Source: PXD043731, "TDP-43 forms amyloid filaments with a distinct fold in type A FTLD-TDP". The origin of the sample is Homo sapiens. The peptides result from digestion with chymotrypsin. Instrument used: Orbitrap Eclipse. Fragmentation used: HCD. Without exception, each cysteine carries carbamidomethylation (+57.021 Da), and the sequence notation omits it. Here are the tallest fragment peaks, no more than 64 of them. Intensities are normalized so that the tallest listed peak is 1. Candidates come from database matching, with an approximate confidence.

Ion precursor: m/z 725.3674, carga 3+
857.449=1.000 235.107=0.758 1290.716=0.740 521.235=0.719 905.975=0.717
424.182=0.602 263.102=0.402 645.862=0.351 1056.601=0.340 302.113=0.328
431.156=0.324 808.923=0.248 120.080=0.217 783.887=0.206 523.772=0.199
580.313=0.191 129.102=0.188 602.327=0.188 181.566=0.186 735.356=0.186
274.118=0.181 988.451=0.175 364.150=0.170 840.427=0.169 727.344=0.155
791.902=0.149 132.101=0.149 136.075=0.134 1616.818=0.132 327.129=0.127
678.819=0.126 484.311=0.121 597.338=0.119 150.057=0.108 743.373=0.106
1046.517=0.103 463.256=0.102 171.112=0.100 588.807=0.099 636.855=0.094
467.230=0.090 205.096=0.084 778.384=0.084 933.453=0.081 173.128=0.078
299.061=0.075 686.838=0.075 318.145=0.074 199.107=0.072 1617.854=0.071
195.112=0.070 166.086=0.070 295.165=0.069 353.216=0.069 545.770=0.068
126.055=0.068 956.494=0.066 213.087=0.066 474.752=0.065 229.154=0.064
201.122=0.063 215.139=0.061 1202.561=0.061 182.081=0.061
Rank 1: DFTPPPNDPHGIQREDLIL (confidence 0.90)
PTMs: none | Elemental formula: C97H148N26O31 | Mass error: -0.0 ppm | Explained intensity: 57% | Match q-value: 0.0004 | Protein match: MMS19 nucleotide excision repair protein homolog (MMS19, Q96T76) | Species: Homo sapiens | Order not fixed by the main ion series: D1-F2, P6-D8, G11-I18
Peaks accounted for:
| m/z | ion |
|---|---|
| 120.08 | F immonium |
| 132.10 | y1 |
| 171.11 | internal GI |
| 195.11 | internal PP |
| 199.11 | internal TP |
| 213.09 | internal DP |
| 235.11 | a2 |
| 263.10 | b2 |
| 327.13 | internal PND |
| 364.15 | b3 |
| 424.18 | internal PPND |
| 521.24 | internal PPPND |
| 597.34 | y10^2 |
| 636.86 | y11-18^2 |
| 645.86 | y11^2 |
| 808.92 | y14^2 |
| 857.45 | y15^2 |
| 905.98 | y16^2 |
| 956.49 | y17^2 |
| 1056.60 | y9 |
| 1290.72 | y11 |